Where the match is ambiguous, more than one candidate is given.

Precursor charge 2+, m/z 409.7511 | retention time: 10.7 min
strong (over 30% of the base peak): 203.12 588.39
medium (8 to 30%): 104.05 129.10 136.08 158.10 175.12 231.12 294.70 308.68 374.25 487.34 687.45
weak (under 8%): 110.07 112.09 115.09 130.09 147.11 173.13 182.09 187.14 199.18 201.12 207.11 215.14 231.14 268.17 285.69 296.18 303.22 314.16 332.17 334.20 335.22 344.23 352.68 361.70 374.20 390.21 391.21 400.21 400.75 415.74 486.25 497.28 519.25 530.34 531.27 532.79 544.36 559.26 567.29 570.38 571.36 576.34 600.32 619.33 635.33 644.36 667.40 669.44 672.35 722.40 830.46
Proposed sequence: MVTLAKR
Posterior probability: 99%
Mods: none | Theoretical neutral mass: 817.4844 Da | Precursor error: +4.0 ppm | Explained intensity: 65% | Precursor neutral mass: 817.488 Da
Fragment annotation: 175.12 is y1 | 303.22 is y2 | 374.25 is y3 | 487.34 is y4 | 588.39 is y5 | 294.70 is y5²⁺ | 687.45 is y6 | 344.23 is y6²⁺ | 231.12 is b2 | 332.17 is b3 | 570.38 is y5-H2O | 571.36 is y5-NH3 | 285.69 is y5-H2O²⁺ | 669.44 is y6-H2O | 335.22 is y6-H2O²⁺ | 314.16 is b3-H2O | 203.12 is a2 | 400.75 is p-H2O²⁺ | 173.13 is int(VT-CO) | 187.14 is int(TL-CO) | 201.12 is int(VT) | 215.14 is int(TL) | 104.05 is immonium M | 112.09 is immonium R-NH3

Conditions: Material from Desulfofundulus sp. TPOSR was analysed. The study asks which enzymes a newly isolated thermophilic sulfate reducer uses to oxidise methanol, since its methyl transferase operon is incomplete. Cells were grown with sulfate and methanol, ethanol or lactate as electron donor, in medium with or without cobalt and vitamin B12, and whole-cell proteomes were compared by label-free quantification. Enzyme used for proteolysis: trypsin. Spectra from Orbitrap Exploris 480, fragmentation method HCD.